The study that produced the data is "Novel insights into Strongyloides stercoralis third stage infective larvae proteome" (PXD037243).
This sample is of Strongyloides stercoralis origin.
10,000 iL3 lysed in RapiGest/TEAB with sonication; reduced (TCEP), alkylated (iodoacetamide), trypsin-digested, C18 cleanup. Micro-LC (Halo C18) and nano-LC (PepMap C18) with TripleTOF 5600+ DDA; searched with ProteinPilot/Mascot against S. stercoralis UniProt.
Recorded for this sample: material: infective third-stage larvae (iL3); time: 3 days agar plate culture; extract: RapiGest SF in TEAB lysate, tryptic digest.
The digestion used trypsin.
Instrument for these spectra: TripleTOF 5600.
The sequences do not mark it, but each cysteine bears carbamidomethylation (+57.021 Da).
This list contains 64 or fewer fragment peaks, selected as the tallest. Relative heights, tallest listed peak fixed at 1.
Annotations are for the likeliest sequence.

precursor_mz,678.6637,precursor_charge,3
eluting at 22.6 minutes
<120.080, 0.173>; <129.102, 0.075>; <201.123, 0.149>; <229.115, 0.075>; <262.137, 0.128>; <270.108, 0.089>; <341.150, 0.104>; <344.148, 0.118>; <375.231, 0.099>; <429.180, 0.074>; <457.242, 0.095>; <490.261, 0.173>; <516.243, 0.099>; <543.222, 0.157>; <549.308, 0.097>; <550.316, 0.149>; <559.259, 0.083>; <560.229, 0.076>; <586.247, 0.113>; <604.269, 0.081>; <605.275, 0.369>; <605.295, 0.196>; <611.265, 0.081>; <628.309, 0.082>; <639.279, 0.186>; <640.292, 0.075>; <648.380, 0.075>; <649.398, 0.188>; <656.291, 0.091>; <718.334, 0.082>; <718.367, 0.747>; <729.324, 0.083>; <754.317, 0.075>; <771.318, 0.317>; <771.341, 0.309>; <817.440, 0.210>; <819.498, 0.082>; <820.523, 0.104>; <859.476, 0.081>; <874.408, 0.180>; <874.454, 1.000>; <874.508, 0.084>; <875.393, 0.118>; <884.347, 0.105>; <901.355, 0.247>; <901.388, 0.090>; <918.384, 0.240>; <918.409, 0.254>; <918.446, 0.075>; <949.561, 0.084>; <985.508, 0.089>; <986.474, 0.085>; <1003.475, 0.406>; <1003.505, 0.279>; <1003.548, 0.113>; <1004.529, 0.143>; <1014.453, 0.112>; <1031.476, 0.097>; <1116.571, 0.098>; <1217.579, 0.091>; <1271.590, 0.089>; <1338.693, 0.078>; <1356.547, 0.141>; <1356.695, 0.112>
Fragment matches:
  262.137 y2
  375.231 y3
  605.275 y5
  718.367 y6
  817.440 y7
  874.454 y8
  1003.505 y9
  1116.571 y10
  429.180 b4
  543.222 b5
  656.291 b6
  771.318 b7
  918.384 b8
  1031.476 b9
  129.102 y1-H2O
  986.474 y9-NH3
  639.279 b6-NH3
  901.355 b8-NH3
  1014.453 b9-NH3
  628.309 a6
  344.148 int LDD
  120.080 Imm-F
First choice: NAENNLDFLEGVLDDLDK
Match confidence: 99%
PTMs: none; Calculated monoisotopic mass: 2032.9589 Da; Backbone bonds with an ion: 12 of 17; Neutral mass: 2032.969 Da